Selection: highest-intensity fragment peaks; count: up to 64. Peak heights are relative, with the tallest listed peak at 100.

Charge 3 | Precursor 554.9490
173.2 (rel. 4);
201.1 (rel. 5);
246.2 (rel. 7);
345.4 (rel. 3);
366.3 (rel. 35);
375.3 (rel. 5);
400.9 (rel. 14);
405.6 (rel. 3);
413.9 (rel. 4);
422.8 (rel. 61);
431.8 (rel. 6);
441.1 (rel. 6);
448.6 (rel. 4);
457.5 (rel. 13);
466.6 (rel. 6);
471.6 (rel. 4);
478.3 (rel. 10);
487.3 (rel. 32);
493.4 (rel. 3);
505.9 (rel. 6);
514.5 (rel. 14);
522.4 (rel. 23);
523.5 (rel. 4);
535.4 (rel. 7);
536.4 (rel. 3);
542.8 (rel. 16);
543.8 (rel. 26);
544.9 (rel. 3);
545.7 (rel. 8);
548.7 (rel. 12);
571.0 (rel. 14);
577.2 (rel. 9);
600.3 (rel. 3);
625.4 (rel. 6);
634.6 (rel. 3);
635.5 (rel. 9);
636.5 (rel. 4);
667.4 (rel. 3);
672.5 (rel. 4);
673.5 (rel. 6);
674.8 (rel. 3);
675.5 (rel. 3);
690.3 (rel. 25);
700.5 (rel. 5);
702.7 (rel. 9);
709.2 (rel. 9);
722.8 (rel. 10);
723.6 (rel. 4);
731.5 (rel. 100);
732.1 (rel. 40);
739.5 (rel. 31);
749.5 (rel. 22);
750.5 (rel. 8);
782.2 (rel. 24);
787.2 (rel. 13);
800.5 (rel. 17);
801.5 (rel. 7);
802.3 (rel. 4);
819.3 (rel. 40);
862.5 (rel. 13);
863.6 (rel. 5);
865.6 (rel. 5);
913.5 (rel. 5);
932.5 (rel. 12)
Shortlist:
1. ANPMYLELPVM[Oxidation]AAAR - 99%
Mods: oxidation on M11 | Formula: C73H119N19O21S2 | Theoretical neutral mass: 1661.8269 Da | Intensity explained: 49% | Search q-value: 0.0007 | Order not shown by the fragments: A1-N2, P3-M4, P9-A13, A14-R15
Fragment ions: y2 at 246.2, y7²⁺ at 366.3, y8²⁺ at 422.8, y9-H2O²⁺ at 478.3, y9²⁺ at 487.3, y10²⁺ at 543.8, b5 at 577.2, y11²⁺ at 625.4, b6 at 690.3, b13²⁺ at 709.2, y7 at 731.5, y13²⁺ at 739.5, b7 at 819.3, b8 at 932.5

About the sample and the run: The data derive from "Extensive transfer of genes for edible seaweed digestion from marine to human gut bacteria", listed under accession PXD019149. The sample under study is from Bacteroides thetaiotaomicron. The protein sample was treated with trypsin for digestion. Instrument used: LTQ Orbitrap Classic. Fragmentation used: CID. Fragment m/z values are accurate only to about 0.5.